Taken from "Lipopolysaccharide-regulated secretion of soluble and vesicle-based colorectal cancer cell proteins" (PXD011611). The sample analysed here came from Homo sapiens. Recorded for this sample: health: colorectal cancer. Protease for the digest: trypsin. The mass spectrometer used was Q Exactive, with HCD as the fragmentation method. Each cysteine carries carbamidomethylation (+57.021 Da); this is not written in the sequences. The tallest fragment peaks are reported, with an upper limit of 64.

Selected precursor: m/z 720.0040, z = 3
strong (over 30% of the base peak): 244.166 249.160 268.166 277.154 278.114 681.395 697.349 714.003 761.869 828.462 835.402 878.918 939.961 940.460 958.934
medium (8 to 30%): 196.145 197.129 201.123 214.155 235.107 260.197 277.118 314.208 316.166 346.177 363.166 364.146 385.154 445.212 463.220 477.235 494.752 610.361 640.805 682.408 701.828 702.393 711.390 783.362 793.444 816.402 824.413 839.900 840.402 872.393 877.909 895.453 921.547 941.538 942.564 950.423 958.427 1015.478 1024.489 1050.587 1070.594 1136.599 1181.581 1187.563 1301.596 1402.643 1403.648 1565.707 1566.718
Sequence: QLCSFEIYEVPW(+31.99)ENRR (prob. 0.80)
Annotated peaks: 214.155 (a2) | 385.154 (b3-NH3) | 477.235 (int. SFEI) | 494.752 (y7++) | 640.805 (y9++) | 697.349 (y10++) | 714.003 (precursor-H2O+++) | 761.869 (y11++) | 835.402 (y12++) | 878.918 (y13++) | 950.423 (y14-NH3++) | 958.934 (y14++) | 1015.478 (y15++)